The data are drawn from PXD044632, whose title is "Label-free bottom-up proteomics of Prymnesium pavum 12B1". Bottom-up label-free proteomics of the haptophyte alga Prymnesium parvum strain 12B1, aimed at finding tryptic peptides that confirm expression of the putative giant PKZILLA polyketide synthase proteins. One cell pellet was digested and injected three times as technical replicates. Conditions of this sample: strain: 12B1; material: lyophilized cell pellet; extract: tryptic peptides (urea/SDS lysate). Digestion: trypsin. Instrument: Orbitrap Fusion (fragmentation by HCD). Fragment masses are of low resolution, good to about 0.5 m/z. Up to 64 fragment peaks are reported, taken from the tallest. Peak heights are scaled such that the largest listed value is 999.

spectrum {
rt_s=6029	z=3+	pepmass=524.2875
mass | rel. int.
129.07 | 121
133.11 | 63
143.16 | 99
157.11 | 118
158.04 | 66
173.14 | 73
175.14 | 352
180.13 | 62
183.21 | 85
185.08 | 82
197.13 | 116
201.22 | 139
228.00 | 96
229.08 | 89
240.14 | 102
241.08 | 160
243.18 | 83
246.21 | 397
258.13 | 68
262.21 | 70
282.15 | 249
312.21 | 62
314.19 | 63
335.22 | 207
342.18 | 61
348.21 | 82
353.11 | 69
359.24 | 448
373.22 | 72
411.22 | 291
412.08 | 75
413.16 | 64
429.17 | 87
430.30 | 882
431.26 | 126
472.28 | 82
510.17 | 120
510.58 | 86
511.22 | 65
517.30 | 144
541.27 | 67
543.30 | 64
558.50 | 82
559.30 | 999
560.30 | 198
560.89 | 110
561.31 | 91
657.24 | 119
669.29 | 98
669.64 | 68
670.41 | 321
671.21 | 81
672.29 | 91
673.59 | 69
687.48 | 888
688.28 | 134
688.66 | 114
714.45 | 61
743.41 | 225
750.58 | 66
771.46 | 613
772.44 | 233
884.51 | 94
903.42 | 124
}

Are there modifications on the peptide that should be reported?
No, there is none to report.

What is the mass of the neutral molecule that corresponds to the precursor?
With 1.00728 as the proton mass, (m/z − 1.00728) × 3 = 1569.841 Da.

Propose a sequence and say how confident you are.
1. VPIAEFGGIQEALAR	0.99

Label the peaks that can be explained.
y1 +R (175.14), y2 +A (246.21), y3 +L (359.24), y4 +A (430.30), y5 +E (559.30), y6 +Q (687.48), y8 2+ +GI (429.17), b2 +VP (197.13), b5 +IAE (510.17), b6 +F (657.24), b7 +G (714.45), b8 +G (771.46), b9 +I (884.51), y1-H2O (157.11), y3-NH3 (342.18), y5-H2O (541.27), y6-NH3 (670.41), a3 (282.15), y4 13C (431.26), y5 13C (560.30), y6-NH3 13C (671.21), b8 13C (772.44)

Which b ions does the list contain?
b2, b5, b6, b7, b8 and b9.

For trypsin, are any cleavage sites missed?
No site was missed.

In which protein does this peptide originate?
Acyl-coenzyme A dehydrogenase (AB1Y20_016890, A0AB34I9C9), residues 364 to 378.